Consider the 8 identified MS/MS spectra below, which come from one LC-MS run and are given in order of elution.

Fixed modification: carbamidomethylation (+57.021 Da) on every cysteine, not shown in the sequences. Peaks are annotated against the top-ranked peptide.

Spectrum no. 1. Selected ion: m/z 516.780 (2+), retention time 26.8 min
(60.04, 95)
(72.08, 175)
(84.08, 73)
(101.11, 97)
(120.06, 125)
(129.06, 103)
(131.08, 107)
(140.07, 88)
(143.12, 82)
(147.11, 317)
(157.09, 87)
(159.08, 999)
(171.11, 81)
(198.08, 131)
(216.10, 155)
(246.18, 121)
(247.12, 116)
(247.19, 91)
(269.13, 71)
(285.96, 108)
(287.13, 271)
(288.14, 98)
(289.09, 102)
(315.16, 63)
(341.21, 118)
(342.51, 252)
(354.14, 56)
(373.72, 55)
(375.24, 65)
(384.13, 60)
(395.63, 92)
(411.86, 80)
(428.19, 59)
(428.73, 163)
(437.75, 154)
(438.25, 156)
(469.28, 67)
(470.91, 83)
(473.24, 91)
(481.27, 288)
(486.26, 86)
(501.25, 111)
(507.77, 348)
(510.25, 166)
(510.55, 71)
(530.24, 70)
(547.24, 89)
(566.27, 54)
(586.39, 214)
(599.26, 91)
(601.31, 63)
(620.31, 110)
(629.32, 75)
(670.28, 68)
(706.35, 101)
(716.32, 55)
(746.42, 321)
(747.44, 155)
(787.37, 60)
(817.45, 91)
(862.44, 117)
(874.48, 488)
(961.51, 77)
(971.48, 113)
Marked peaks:
m/z 72.08: imm V
m/z 84.08: imm K-NH3
m/z 101.11: imm K
m/z 129.06: GA internal
m/z 131.08: a2
m/z 147.11: y1
m/z 159.08: b2
m/z 198.08: b3-H2O
m/z 216.10: b3
m/z 246.18: y2
m/z 287.13: b4
m/z 289.09: CQ internal
m/z 373.72: y6 2+
m/z 437.75: y8 2+
m/z 501.25: CQLV internal
m/z 507.77: precursor-H2O 2+
m/z 586.39: y5
m/z 670.28: b7-H2O
m/z 746.42: y6
m/z 787.37: b8
m/z 817.45: y7
m/z 874.48: y8
m/z 961.51: y9
Rank 1: ASGACQLVVK 99%
Modified residues: only the fixed ones | Monoisotopic mass: 1031.5434 Da | Order not shown by the fragments: Q6-V8

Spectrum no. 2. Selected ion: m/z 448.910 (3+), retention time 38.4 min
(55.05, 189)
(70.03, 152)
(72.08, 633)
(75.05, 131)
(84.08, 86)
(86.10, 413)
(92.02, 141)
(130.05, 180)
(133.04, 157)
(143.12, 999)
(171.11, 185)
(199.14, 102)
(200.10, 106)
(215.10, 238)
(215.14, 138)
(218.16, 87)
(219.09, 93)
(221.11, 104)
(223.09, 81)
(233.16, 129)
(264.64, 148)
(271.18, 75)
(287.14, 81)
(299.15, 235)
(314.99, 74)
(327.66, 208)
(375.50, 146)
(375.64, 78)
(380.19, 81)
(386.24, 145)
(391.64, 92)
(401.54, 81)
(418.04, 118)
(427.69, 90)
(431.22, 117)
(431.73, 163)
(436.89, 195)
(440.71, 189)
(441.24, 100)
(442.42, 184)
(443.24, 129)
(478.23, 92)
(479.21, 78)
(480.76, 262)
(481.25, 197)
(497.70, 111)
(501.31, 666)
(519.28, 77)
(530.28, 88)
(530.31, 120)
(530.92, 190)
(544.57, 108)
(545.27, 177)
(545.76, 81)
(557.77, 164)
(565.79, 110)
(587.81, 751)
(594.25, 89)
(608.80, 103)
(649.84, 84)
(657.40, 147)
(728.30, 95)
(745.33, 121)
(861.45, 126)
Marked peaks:
m/z 72.08: imm V
m/z 86.10: imm L/I
m/z 133.04: imm C(cam)
m/z 215.14: b2
m/z 501.31: y4
m/z 565.79: y10 2+
m/z 657.40: y6
m/z 728.30: b7-NH3
m/z 745.33: b7
Rank 1: TLAQNCGVNVIR 90%
Modified residues: only the fixed ones | Monoisotopic mass: 1343.6980 Da | Order not shown by the fragments: T1-L2, A3-C6, N9-R12

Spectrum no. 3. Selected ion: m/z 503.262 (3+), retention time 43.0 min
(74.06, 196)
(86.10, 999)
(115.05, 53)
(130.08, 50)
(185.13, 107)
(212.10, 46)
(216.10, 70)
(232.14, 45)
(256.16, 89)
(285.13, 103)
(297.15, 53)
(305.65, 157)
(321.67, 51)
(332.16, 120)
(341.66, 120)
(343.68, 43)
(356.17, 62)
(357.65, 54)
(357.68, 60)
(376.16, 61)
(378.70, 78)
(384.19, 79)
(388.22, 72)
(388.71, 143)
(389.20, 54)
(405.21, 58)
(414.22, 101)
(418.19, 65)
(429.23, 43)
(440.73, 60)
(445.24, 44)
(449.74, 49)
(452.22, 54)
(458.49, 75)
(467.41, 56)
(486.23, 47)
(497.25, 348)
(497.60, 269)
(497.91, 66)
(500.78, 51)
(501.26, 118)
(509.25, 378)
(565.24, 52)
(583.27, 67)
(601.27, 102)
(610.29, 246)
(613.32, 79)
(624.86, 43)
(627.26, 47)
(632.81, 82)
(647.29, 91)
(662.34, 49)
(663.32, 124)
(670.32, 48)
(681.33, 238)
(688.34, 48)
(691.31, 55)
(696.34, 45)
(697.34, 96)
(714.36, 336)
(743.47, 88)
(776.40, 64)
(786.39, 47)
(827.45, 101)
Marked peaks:
m/z 74.06: imm T
m/z 86.10: imm L/I
m/z 115.05: GG internal
m/z 216.10: AGS internal
m/z 232.14: y2
m/z 285.13: b2
m/z 305.65: y6 2+
m/z 332.16: y7-H2O 2+
m/z 356.17: b3
m/z 357.68: b7 2+
m/z 389.20: y8-NH3 2+
m/z 414.22: b8 2+
m/z 449.74: b9 2+
m/z 452.22: y4
m/z 497.25: precursor-H2O 3+
m/z 509.25: y5
m/z 583.27: b6-H2O
m/z 601.27: b6
m/z 610.29: y6
m/z 663.32: y7-H2O
m/z 681.33: y7
m/z 696.34: b7-H2O
m/z 714.36: b7
m/z 776.40: y8-H2O
m/z 827.45: b8
Rank 1: FHAGSTILATGGYGR 99%
Modified residues: none | Monoisotopic mass: 1506.7579 Da | Order not shown by the fragments: F1-H2, G4-T6, G12-Y13, G14-R15

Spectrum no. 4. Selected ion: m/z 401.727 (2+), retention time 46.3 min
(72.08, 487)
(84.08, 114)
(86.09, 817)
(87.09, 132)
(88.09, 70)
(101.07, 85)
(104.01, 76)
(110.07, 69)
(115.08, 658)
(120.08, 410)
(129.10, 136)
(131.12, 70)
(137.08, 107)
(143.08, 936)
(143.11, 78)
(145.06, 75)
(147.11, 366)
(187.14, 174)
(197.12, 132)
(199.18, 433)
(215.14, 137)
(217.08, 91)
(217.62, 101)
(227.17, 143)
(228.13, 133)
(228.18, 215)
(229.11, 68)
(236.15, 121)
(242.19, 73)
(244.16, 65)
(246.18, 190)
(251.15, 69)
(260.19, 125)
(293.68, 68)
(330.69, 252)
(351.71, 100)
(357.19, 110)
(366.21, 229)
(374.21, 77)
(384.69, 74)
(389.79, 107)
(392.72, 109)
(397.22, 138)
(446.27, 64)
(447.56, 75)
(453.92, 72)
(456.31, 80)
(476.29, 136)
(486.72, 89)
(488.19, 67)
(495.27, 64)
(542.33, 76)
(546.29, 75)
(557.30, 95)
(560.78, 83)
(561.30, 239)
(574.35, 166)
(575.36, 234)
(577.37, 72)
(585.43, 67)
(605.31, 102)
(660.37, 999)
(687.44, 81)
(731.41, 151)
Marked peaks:
m/z 72.08: imm V
m/z 84.08: imm K-NH3
m/z 86.09: imm L/I
m/z 115.08: a2
m/z 129.10: y1-H2O
m/z 143.08: b2
m/z 147.11: y1
m/z 242.19: y2-H2O
m/z 260.19: y2
m/z 330.69: y5 2+
m/z 366.21: y6 2+
m/z 392.72: precursor-H2O 2+
m/z 446.27: y3
m/z 561.30: y4
m/z 660.37: y5
m/z 731.41: y6
Rank 1: AAVDWLK 99%
Modified residues: none | Monoisotopic mass: 801.4385 Da | Order not shown by the fragments: none

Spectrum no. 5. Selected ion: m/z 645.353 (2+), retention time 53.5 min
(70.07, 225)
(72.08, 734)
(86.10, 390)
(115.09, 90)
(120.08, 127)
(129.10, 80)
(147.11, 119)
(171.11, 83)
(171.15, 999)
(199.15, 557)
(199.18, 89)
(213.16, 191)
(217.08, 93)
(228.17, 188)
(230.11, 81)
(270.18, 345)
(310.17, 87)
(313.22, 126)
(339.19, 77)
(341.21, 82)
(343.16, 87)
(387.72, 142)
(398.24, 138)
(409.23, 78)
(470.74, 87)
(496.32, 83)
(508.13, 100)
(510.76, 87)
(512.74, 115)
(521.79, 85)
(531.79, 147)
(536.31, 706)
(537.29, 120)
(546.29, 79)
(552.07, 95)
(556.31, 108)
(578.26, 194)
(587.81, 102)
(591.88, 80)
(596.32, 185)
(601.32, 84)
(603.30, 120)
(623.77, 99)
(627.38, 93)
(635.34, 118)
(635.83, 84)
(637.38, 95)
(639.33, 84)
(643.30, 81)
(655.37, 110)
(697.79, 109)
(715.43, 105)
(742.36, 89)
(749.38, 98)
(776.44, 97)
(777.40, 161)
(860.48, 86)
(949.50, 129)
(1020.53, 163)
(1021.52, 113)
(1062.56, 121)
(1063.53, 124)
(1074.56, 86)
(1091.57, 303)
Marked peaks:
m/z 70.07: imm P
m/z 72.08: imm V
m/z 86.10: imm L/I
m/z 129.10: y1-H2O
m/z 171.15: a2
m/z 199.15: b2
m/z 230.11: AAS internal
m/z 270.18: b3
m/z 310.17: y2
m/z 510.76: y9 2+
m/z 537.29: y10-H2O 2+
m/z 546.29: y10 2+
m/z 627.38: a7
m/z 635.34: y5
m/z 637.38: b7-H2O
m/z 655.37: b7
m/z 749.38: y6
m/z 949.50: y8
m/z 1020.53: y9
m/z 1074.56: y10-NH3
m/z 1091.57: y10
Rank 1: VVAASLNPIDYK 90%
Modified residues: none | Monoisotopic mass: 1288.7027 Da | Order not shown by the fragments: S5-L6, P8-D10, Y11-K12

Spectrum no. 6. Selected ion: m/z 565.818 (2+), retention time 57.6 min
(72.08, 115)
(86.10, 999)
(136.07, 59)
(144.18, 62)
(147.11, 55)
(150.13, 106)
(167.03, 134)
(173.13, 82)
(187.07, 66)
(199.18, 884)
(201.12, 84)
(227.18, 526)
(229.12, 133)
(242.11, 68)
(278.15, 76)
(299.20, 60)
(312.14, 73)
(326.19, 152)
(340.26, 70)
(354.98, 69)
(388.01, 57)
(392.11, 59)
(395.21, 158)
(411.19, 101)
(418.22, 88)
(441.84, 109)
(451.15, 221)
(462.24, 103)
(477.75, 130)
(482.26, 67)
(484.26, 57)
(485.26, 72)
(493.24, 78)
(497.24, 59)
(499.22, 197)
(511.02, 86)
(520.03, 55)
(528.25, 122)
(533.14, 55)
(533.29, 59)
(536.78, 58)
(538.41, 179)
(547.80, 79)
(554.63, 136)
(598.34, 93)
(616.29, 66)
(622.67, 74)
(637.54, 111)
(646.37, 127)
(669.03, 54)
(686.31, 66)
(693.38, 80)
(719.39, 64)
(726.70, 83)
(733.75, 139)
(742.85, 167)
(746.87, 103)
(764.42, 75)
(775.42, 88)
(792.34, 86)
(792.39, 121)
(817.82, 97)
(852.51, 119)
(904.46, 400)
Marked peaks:
m/z 86.10: imm L/I
m/z 147.11: y1
m/z 199.18: a2
m/z 227.18: b2
m/z 462.24: y4
m/z 485.26: b4
m/z 533.29: y5
m/z 598.34: b5
m/z 646.37: y6
m/z 775.42: y7
m/z 904.46: y8
Rank 1: LIEELADLSK 99%
Modified residues: none | Monoisotopic mass: 1129.6231 Da | Order not shown by the fragments: D7-S9

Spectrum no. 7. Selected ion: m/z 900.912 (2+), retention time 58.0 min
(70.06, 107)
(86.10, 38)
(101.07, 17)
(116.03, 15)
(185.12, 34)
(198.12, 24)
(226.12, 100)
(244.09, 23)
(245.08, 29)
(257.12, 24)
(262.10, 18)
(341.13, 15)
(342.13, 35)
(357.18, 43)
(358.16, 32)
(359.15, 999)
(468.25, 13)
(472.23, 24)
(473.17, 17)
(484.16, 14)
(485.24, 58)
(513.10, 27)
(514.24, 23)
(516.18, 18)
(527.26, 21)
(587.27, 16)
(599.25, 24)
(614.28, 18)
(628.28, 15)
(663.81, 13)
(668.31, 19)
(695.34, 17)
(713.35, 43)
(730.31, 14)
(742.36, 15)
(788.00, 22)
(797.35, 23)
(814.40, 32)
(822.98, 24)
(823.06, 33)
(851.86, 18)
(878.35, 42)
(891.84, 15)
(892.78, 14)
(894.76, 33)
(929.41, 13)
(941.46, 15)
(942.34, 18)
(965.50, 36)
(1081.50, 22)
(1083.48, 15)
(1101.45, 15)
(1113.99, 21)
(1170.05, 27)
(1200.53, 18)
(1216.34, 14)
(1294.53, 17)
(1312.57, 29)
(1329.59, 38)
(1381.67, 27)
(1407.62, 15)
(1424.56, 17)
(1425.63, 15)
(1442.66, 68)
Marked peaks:
m/z 70.06: imm P
m/z 86.10: imm L/I
m/z 101.07: imm Q
m/z 198.12: PQ-CO internal
m/z 226.12: PQ internal
m/z 244.09: y2-H2O
m/z 245.08: y2-NH3
m/z 262.10: y2
m/z 342.13: y3-NH3
m/z 357.18: b3
m/z 359.15: y3
m/z 472.23: y4
m/z 485.24: b4
m/z 614.28: b5
m/z 695.34: b6-H2O
m/z 713.35: b6
m/z 797.35: b7-NH3
m/z 814.40: b7
m/z 929.41: b8
m/z 1083.48: b10-H2O
m/z 1200.53: b11
m/z 1312.57: b12-NH3
m/z 1329.59: b12
m/z 1425.63: b13-NH3
m/z 1442.66: b13
Rank 1: DLQQEVTDGDVEIPQD 99%
Modified residues: none | Monoisotopic mass: 1799.8061 Da | Order not shown by the fragments: D1-Q3, G9-V11, Q15-D16

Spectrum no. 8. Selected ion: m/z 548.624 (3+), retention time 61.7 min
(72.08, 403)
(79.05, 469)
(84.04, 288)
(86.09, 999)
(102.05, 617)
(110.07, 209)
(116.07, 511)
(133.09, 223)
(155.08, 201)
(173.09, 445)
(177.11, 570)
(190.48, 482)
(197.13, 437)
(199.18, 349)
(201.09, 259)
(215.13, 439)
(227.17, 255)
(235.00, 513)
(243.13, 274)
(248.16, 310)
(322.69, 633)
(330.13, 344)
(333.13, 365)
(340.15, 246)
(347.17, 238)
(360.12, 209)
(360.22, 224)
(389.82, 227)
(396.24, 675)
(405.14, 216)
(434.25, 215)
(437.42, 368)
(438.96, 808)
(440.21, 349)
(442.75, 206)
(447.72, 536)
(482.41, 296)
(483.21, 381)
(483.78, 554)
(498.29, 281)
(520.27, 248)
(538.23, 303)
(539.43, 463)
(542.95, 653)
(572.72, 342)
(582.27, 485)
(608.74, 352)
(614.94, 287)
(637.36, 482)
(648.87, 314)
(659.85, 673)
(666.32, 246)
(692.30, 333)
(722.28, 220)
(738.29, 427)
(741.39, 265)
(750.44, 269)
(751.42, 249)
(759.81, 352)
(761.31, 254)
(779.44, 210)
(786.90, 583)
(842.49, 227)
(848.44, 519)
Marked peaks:
m/z 84.04: imm E-H2O
m/z 86.09: imm L/I
m/z 102.05: imm E
m/z 116.07: y2-NH3 2+
m/z 173.09: a2
m/z 201.09: b2
m/z 248.16: y2
m/z 330.13: b3
m/z 447.72: b8 2+
m/z 538.23: b5
m/z 542.95: precursor-NH3 3+
m/z 637.36: y5
m/z 648.87: y11-H2O 2+
m/z 666.32: b6
m/z 750.44: y6
m/z 786.90: y13 2+
Rank 1: AEEAHKDLLEIFTK 98%
Modified residues: none | Monoisotopic mass: 1642.8566 Da | Order not shown by the fragments: A4-H5, D7-L8, E10-F12, T13-K14

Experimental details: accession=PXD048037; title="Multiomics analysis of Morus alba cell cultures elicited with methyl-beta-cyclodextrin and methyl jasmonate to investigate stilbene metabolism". Organism of origin: Morus alba. Digestion of the proteins employed trypsin. The fragmentation method was CID, and the measurements were made on 6550 iFunnel Q-TOF LC/MS.